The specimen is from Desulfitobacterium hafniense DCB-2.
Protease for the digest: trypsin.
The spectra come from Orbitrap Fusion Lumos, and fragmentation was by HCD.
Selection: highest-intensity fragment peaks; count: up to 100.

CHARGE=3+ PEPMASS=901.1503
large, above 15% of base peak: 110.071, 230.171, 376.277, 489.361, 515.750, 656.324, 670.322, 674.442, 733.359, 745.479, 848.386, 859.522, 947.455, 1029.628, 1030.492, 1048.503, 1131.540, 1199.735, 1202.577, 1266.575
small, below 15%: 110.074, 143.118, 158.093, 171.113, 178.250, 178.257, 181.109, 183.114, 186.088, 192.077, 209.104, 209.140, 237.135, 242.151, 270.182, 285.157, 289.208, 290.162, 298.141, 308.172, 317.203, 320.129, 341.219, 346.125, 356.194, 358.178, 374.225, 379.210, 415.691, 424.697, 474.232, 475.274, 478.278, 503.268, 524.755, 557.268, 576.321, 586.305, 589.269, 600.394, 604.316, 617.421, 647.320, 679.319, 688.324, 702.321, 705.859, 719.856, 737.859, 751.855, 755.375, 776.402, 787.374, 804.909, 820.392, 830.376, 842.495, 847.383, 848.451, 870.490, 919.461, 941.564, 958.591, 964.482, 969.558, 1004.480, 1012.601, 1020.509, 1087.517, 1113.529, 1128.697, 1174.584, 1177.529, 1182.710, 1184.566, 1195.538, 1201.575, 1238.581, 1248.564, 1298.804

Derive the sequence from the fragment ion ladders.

At charge 3+, a precursor m/z of 901.1503 gives a neutral mass of 2700.429 Da.

The y series goes from the C-terminus, and its starting value is water plus a proton (19.018):
y1 376.277: +357.259 = K(+229.16)
y2 489.361: +113.084 = L/I
y3 617.421: +128.060 = Q
y4 674.442: +57.021 = G
y5 745.479: +71.037 = A
y6 859.522: +114.043 = N
y7 958.591: +99.069 = V
y8 1029.628: +71.037 = A
y9 1128.697: +99.069 = V
y10 1199.735: +71.038 = A
y11 1298.804: +99.069 = V
MH+ - last y ion: 1402.63 = a gap that this step does not resolve

We read the b series from the N-terminus, starting from a proton (1.007):
b1 317.203: +316.196 = S with the terminal +229.16
b2 374.225: +57.022 = G
b3 503.268: +129.043 = E
b4 604.316: +101.048 = T
b5 733.359: +129.043 = E
b6 848.386: +115.027 = D
b7 947.455: +99.069 = V
b8 1048.503: +101.048 = T
b9 1195.538: +147.035 = M(+15.99)
b10 1266.575: +71.037 = A

Given the precursor mass, the b ion at 1266.575 and the y ion at 1298.804 break bonds that are 137.06 apart: H

This spectrum was matched to (tmt)-SGETEDVTM(ox)AHVAVAVNAGQIK(tmt), which has a computed mass of 2700.416 Da. The masses do not tell L from I, so that choice is not read from the ladders.

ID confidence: confident
Peaks accounted for:
* 110.07 = immonium H
* 143.12 = int VA-CO
* 158.09 = int NA-CO
* 171.11 = int VA
* 181.11 = int AH-CO
* 186.09 = int NA
* 209.10 = int AH
* 209.14 = int HV-CO
* 230.17 = tag ion
* 237.14 = int HV
* 242.15 = int QI
* 270.18 = int VAV
* 285.16 = int AVN
* 289.21 = a1
* 308.17 = int AHV
* 317.20 = b1
* 320.13 = int TM(ox)A
* 341.22 = int VAVA
* 346.13 = int TED
* 356.19 = int AVNA
* 374.23 = b2
* 376.28 = y1
* 379.21 = int AHVA
* 475.27 = a3
* 489.36 = y2
* 503.27 = b3
* 576.32 = a4
* 586.31 = b4-H2O
* 600.39 = y3-NH3
* 604.32 = b4
* 617.42 = y3
* 674.44 = y4
* 702.32 = b11(2+)
* 733.36 = b5
* 745.48 = y5
* 751.86 = b12(2+)
* 787.37 = b13(2+)
* 820.39 = a6
* 830.38 = b6-H2O
* 842.50 = y6-NH3
* 848.39 = b6
* 859.52 = y6
* 919.46 = a7
* 941.56 = y7-NH3
* 947.46 = b7
* 958.59 = y7
* 1012.60 = y8-NH3
* 1020.51 = a8
* 1029.63 = y8
* 1030.49 = b8-H2O
* 1048.50 = b8
* 1128.70 = y9
* 1131.54 = b9-CH4SO
* 1177.53 = b9-H2O
* 1182.71 = y10-NH3
* 1195.54 = b9
* 1199.74 = y10
* 1202.58 = b10-CH4SO
* 1238.58 = a10
* 1248.56 = b10-H2O
* 1266.58 = b10
* 1298.80 = y11